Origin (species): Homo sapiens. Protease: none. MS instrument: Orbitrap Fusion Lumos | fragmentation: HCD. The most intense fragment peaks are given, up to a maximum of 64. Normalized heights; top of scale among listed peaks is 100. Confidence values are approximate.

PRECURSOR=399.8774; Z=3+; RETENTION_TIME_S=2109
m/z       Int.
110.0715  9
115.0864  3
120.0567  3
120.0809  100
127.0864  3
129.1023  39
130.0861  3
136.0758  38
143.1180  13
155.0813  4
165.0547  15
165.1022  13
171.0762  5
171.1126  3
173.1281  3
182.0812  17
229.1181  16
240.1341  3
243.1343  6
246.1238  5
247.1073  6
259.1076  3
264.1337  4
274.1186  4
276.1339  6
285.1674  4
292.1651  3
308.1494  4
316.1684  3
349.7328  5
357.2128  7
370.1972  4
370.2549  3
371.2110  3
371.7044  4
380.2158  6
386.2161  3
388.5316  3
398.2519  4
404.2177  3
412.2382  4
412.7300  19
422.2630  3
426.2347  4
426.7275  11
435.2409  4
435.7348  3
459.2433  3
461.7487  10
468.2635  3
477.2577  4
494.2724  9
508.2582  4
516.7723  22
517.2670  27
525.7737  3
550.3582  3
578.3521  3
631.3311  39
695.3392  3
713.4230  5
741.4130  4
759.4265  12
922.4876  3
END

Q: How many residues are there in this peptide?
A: Residues: 9.

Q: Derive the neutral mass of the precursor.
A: Evaluating 3 × (m/z − 1.00728) gives 1196.610 Da.

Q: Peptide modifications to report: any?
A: None to report.

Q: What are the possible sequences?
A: FQYKHRGVY
Match probability: 99%

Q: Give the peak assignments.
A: 110.07 = imm. H | 120.08 = imm. F | 136.08 = imm. Y | 182.08 = y1 | 259.11 = b2-NH3 | 276.13 = b2 | 292.17 = internal-YK | 316.17 = y5^2 | 371.70 = y6-NH3^2 | 380.22 = y6^2 | 422.26 = internal-KHR | 459.24 = b7^2 | 461.75 = y7^2 | 494.27 = y4 | 517.27 = y8-NH3^2 | 525.77 = y8^2 | 631.33 = y5 | 759.43 = y6 | 922.49 = y7

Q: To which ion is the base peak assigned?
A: What appears at m/z 120.0809 is imm. F, namely the immonium ion of phenylalanine.

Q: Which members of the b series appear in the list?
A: b2 and b7.

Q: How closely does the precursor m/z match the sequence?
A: m/z (calc) = 399.8770; error = +1.1 ppm.